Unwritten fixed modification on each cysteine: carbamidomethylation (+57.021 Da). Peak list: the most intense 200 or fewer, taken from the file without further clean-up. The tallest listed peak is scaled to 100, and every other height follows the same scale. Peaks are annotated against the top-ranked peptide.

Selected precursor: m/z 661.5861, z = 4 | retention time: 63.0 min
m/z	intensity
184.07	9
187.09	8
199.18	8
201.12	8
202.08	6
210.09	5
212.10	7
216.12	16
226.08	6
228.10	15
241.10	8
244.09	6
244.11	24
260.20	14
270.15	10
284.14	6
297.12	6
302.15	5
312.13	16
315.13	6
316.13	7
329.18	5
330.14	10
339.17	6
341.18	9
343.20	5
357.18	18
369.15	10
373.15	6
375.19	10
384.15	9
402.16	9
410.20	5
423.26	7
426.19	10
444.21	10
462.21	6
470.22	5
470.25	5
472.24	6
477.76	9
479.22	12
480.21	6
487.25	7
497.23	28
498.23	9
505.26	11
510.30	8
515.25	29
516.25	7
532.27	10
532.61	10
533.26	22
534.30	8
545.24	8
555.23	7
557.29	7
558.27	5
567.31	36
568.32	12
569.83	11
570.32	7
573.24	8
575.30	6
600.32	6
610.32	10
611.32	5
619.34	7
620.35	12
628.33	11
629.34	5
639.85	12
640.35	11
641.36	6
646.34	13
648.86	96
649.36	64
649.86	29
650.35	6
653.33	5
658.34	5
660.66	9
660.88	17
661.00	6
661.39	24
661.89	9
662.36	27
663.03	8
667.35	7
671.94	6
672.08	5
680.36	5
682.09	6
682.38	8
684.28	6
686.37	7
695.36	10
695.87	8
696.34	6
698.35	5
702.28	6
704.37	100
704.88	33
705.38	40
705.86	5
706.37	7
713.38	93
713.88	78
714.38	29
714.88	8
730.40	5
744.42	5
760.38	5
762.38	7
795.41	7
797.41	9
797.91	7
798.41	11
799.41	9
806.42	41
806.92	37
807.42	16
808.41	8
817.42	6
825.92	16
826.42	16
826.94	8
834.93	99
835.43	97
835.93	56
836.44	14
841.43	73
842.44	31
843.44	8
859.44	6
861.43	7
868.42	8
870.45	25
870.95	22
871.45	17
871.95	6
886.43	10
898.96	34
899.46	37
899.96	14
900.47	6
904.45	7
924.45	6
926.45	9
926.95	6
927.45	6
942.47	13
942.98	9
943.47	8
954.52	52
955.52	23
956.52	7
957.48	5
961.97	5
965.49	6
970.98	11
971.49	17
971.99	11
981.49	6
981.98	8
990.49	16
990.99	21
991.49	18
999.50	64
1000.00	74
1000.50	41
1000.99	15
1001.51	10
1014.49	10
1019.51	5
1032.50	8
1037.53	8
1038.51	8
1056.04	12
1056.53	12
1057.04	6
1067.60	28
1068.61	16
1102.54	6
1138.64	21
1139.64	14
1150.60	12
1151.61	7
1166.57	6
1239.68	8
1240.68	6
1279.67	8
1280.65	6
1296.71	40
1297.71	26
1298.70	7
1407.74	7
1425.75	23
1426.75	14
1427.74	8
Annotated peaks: 260.20 y2; 423.26 y3; 510.30 y4; 567.31 y5; 704.37 y6; 841.43 y7; 954.52 y8; 477.76 y8(2+); 1067.60 y9; 534.30 y9(2+); 1138.64 y10; 569.83 y10(2+); 1239.68 y11; 620.35 y11(2+); 1296.71 y12; 648.86 y12(2+); 1425.75 y13; 713.38 y13(2+); 806.42 y14(2+); 834.93 y15(2+); 870.45 y16(2+); 898.96 y17(2+); 942.47 y18(2+); 970.98 y19(2+); 999.50 y20(2+); 1056.04 y21(2+); 533.26 b6; 646.34 b7; 760.38 b9; 904.45 b11; 1032.50 b13; 686.37 y6-H2O; 1279.67 y12-NH3; 639.85 y12-H2O(2+); 640.35 y12-NH3(2+); 1407.74 y13-H2O; 797.41 y14-H2O(2+); 825.92 y15-H2O(2+); 961.97 y19-H2O(2+); 990.49 y20-H2O(2+); 990.99 y20-NH3(2+); 228.10 b3-H2O; 315.13 b4-H2O; 402.16 b5-H2O; 515.25 b6-H2O; 628.33 b7-H2O; 886.43 b11-H2O; 1014.49 b13-H2O; 505.26 a6; 184.07 int. GGS-H2O; 201.12 int. SL; 202.08 int. GGS; 316.13 int. WE; 343.20 int. GTAL; 373.15 int. GWE; 375.19 int. SSSL; 516.25 b6-H2O+i; 568.32 y5+i; 629.34 b7-H2O+i; 649.36 y12(2+)+i; 649.86 y12(2+)+2i; 705.38 y6+i; 713.88 y13(2+)+i; 714.38 y13(2+)+2i; 714.88 y13(2+)+3i; 797.91 y14-H2O(2+)+i; 798.41 y14-H2O(2+)+2i; 806.92 y14(2+)+i; 807.42 y14(2+)+2i; 826.42 y15-H2O(2+)+i; 835.43 y15(2+)+i; 835.93 y15(2+)+2i; 836.44 y15(2+)+3i; 842.44 y7+i; 843.44 y7+2i; 870.95 y16(2+)+i; 871.45 y16(2+)+2i; 871.95 y16(2+)+3i; 899.46 y17(2+)+i; 899.96 y17(2+)+2i; 900.47 y17(2+)+3i; 942.98 y18(2+)+i; 955.52 y8+i; 956.52 y8+2i; 971.49 y19(2+)+i; 971.99 y19(2+)+2i; 991.49 y20-NH3(2+)+i; 1000.00 y20(2+)+i; 1000.50 y20(2+)+2i; 1000.99 y20(2+)+3i; 1068.61 y9+i; 1139.64 y10+i; 1240.68 y11+i; 1297.71 y12+i; 1426.75 y13+i
Best match: ASSSSLIGGSGAGWEGTALLHHGSYIK
Match confidence: confident, 99%
Modifications: none | Molecular formula: C116H179N33O38 | Mass error: +2.4 ppm | Matched intensity: 71% | Protein match: PHD finger protein 12 (PHF12, Q96QT6) | Location: 928-954 | Organism: Homo sapiens | Observed mass: 2642.315 Da | Stretches of unproven order: A1-L6, I26-K27

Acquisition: In terms of species, the sample is from Homo sapiens. The sample: strain: U2OS; treatment: untreated; time: 0 h; extract: His10-SUMO-2 conjugate purification (denaturing). The digest was prepared with trypsin. Frag. method: HCD.